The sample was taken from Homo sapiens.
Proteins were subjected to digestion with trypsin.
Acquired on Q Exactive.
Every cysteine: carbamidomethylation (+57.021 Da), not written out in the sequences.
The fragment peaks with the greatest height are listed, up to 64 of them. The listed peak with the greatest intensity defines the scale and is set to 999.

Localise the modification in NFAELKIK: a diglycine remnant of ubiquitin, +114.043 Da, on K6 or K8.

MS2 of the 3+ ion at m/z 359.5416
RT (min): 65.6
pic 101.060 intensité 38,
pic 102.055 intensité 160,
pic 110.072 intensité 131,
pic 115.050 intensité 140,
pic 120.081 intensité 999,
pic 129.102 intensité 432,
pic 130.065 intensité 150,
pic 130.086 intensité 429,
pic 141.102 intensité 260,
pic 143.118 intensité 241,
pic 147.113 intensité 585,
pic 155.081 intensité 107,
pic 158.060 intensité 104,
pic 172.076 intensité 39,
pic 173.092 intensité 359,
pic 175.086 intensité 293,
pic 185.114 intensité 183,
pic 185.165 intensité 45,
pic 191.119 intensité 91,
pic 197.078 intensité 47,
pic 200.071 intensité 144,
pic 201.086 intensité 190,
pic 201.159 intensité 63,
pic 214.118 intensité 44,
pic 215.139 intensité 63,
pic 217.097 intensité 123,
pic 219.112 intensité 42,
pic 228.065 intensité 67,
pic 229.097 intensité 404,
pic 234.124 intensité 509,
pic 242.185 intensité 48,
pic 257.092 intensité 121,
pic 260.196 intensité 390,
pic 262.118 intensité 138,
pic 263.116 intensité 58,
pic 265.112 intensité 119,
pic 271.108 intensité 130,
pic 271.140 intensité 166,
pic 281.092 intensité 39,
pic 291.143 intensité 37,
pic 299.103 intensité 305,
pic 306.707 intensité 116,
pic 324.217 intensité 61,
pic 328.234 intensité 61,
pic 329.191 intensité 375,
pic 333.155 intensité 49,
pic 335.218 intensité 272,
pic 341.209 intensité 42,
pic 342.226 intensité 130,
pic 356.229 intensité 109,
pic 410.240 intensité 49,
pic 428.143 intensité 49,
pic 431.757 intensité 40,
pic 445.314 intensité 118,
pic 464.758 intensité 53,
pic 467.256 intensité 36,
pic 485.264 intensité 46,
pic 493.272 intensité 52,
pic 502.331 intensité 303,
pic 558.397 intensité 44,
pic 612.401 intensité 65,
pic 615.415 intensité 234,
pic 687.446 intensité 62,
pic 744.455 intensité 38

It is K6, and not K8, that fits y1 at 147.113 and y2 at 260.196. The modified residue is K6: NFAELK(+114.04)IK.

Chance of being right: 99%
Peak identities: immonium F (120.08) | y1 (147.11) | a2 (234.12) | y1-H2O (129.10) | y1-NH3 (130.09) | y2 (260.20) | y3 (502.33) | y4 (615.42) | immonium E (102.06) | b2 (262.12) | b3 (333.16) | y2-H2O (242.19) | y5 (744.46)